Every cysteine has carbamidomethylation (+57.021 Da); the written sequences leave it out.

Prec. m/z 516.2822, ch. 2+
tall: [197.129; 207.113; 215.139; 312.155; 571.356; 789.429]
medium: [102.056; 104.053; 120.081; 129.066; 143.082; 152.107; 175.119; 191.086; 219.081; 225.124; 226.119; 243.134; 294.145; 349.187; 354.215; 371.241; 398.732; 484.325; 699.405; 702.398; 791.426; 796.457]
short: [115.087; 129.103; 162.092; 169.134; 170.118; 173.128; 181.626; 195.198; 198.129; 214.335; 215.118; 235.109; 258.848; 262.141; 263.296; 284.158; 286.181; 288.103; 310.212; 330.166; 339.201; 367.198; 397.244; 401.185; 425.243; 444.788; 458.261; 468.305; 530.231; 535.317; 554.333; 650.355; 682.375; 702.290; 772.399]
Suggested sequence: EISMSIK[+68.0262]R
Est. probability: 0.99
Elemental formula: C44H78N12O14S
Monoisotopic mass: 1030.5481 Da
Precursor mass error: +1.7 ppm
Intensity explained: 68%
Cleavages seen: 6 of 7
Taxon: Escherichia coli
Fragment annotation: 175.119 is y(1) +R, 371.241 is y(2) +K[+68.0262], 484.325 is y(3) +I, 571.356 is y(4) +S, 286.181 is y(4)(2+), 702.398 is y(5) +M, 789.429 is y(6) +S, 243.134 is b(2) +EI, 330.166 is b(3) +S, 354.215 is y(2)-NH3, 554.333 is y(4)-NH3, 772.399 is y(6)-NH3, 225.124 is b(2)-H2O, 312.155 is b(3)-H2O, 530.231 is b(5)-H2O, 102.056 is a(1), 215.139 is a(2), 191.086 is internal SM-CO, 219.081 is internal SM, 310.212 is internal IK[+68.0262], 397.244 is internal SIK[+68.0262], 104.053 is M immonium

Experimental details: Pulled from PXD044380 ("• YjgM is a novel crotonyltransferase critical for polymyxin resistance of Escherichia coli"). Species: Escherichia coli. The study asks whether lysine crotonylation occurs in Escherichia coli and how the crotonyltransferase YjgM affects polymyxin resistance through crotonylation of PmrA. Crotonylated peptides were enriched from whole-cell protein digests and analysed by LC-MS/MS. Only one wild-type run is deposited here. Protease: trypsin. Acquisition details: instrument Q Exactive, fragmentation HCD.